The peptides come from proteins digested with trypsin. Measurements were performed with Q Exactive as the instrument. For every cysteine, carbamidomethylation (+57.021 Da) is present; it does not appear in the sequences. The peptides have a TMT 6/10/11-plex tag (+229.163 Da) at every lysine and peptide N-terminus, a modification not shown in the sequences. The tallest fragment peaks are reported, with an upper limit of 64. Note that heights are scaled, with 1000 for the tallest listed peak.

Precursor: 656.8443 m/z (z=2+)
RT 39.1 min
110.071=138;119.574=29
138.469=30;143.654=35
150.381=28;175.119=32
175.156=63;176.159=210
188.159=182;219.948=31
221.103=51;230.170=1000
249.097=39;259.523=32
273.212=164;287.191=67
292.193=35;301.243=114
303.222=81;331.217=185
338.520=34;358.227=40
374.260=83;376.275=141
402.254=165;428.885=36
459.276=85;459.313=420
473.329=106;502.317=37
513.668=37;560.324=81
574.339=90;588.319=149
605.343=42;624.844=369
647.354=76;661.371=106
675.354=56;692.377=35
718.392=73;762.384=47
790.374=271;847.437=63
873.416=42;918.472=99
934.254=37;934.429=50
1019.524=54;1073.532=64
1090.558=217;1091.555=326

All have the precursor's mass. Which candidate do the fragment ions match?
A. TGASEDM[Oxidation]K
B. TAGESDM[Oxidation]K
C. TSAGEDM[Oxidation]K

B (TAGESDM[Oxidation]K). Matched b and y ions per candidate: 5 for A, 7 for B and 4 for C.

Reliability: 0.99
Ions assigned: {"cleaved tag": 230.170, "a1": 303.222, "b1": 331.217, "a2": 374.260, "y1": 376.275, "b2": 402.254, "b3": 459.276, "y2-64": 459.313, "a4": 560.324, "y3-64": 574.339, "b4": 588.319, "precursor-64^2+": 624.844, "a5": 647.354, "y4-64": 661.371, "b5": 675.354, "a6": 762.384, "b6": 790.374, "y6-64": 847.437, "b7-64": 873.416, "y7-64": 918.472}